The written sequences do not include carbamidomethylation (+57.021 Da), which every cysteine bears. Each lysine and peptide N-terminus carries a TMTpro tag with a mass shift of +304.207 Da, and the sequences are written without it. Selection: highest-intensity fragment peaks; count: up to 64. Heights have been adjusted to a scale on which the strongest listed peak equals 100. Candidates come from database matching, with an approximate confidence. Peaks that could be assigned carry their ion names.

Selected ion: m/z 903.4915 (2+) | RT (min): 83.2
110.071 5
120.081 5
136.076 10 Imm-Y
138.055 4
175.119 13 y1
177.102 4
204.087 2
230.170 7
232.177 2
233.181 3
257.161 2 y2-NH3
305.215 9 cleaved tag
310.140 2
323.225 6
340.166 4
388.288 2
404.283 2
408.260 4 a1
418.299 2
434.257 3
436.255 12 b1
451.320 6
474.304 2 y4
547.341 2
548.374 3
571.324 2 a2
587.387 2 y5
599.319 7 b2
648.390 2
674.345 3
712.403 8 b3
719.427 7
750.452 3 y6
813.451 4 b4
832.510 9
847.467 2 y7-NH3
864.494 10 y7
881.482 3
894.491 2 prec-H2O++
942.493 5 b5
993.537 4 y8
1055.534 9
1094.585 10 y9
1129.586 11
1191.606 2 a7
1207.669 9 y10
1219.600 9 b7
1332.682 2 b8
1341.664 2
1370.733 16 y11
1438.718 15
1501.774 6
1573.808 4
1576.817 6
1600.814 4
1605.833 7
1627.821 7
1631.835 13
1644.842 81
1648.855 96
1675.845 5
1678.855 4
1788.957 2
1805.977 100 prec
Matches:
  MYLTENYITVVR (prob. 0.99)
Modifications: only the fixed ones; Monoisotopic mass: 1804.9718 Da; Share of listed intensity explained: 41%; From protein: SLIT and NTRK-like family, member 5 (Slitrk5, M0R9U3); Species: Rattus norvegicus

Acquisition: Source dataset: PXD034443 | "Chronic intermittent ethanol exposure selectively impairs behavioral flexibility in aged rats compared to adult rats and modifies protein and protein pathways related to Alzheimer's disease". Organism: Rattus norvegicus. Sample details: material: hippocampus; time: young adult (8 weeks old at start); tmt mix: ethanol gavage and water gavage rats; fraction: 10. Protease used: trypsin. Instrument = Q Exactive HF.